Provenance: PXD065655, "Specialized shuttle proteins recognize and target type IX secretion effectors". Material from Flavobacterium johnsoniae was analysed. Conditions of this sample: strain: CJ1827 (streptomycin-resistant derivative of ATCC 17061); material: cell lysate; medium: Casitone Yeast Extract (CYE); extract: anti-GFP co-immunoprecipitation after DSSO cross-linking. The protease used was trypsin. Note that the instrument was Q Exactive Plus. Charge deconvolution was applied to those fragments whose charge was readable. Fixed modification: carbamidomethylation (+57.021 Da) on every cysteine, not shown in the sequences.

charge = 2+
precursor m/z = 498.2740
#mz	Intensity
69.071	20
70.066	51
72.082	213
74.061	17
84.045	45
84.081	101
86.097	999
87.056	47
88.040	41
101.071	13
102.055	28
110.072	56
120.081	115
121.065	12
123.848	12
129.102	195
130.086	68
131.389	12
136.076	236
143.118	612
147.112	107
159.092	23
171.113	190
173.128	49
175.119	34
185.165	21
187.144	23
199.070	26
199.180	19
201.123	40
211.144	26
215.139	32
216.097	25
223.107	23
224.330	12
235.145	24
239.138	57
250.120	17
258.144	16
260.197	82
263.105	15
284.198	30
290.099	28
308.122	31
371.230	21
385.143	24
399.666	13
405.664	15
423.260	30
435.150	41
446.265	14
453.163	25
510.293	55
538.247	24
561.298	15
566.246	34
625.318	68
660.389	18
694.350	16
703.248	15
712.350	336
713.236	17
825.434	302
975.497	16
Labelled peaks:
mz,ion
147.112,y1 +K
260.197,y2 +L
423.260,y3 +Y
510.293,y4 +S
625.318,y5 +D
712.350,y6 +S
825.434,y7 +L
171.113,b2 +GL
284.198,b3 +L
371.230,b4 +S
129.102,y1-H2O
130.086,y1-NH3
143.118,a2
173.128,internal LS-CO
201.123,internal LS
290.099,internal SDS
453.163,internal SDSY
84.081,imm(K-NH3)
86.097,imm(L/I)
88.040,imm(D)
136.076,imm(Y)
Matches:
- GLLSDSYLK - 0.99
Elemental formula: C45H74N10O15 | Calculated mass: 994.5335 Da | Precursor error: -0.1 ppm | Matched intensity: 73% | Bonds covered: 7 of 8 | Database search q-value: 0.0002 | Protein match: Glutathione hydrolase proenzyme (SAMN05444388_11428, A0A1M5UKB5) | Organism: Flavobacterium johnsoniae | Stretches of unproven order: G1-L2